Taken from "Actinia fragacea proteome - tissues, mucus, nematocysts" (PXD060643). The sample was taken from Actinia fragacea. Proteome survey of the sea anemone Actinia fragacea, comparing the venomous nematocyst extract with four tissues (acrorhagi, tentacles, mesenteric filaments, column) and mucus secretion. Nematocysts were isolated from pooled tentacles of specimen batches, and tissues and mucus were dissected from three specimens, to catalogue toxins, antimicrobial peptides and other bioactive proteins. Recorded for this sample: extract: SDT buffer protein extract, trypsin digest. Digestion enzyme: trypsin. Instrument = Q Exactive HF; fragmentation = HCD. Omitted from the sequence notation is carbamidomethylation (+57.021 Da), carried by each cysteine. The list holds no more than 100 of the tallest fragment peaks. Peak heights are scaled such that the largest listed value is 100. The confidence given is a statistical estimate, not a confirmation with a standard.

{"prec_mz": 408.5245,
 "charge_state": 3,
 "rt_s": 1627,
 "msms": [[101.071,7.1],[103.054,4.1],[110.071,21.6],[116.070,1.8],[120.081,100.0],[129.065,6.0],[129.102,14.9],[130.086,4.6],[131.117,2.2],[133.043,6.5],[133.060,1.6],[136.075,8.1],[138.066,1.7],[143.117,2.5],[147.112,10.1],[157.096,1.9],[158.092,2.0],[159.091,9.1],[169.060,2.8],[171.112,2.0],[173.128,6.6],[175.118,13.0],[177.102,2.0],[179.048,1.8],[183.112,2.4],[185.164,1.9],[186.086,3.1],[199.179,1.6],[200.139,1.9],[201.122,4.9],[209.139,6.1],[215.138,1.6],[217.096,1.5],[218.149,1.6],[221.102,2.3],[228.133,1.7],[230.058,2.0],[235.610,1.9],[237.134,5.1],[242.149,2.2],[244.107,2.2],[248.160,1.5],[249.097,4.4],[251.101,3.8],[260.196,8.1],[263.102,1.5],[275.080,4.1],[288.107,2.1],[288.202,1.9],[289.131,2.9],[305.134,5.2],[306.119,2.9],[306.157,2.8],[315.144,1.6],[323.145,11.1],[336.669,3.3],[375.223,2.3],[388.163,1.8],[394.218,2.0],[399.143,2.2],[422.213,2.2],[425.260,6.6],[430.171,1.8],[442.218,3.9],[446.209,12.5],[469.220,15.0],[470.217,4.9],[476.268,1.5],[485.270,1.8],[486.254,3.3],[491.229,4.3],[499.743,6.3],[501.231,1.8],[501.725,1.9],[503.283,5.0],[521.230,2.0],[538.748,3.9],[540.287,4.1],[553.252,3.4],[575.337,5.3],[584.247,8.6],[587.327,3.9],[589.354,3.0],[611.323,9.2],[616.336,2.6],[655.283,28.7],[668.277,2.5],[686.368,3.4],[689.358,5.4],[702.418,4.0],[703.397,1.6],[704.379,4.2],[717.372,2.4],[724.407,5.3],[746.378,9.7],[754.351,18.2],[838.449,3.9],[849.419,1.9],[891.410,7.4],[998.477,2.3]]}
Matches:
1) FGQHVADYMR (confidence 0.99)
Modifications: none
Formula: C54H78N16O15S
Calculated monoisotopic mass: 1222.5553 Da
Explained intensity: 54%
Bonds covered: 8 of 9
Protein match: Large ribosomal subunit protein uL18 (LOC116297925, A0A6P8IBE7)
Protein positions: 200-209
Cleavage: one end was not made by the enzyme
Annotation:
175.12  y1+
306.16  y2+
469.22  y3+
584.25  y4+
655.28  y5+
754.35  y6+
891.41  y7+
446.21  y7++
538.75  y9++
470.22  b4+
235.61  b4++
158.09  y1-NH3+
289.13  y2-NH3+
501.23  y8-H2O++
501.73  y8-NH3++
315.14  b3-H2O+
177.10  a2+
442.22  a4+
143.12  int(VA-CO)
171.11  int(VA)
186.09  int(GQ)
209.14  int(HV-CO)
237.13  int(HV)
323.15  int(GQH)
422.21  int(GQHV)
101.07  immonium Q
110.07  immonium H
120.08  immonium F
136.08  immonium Y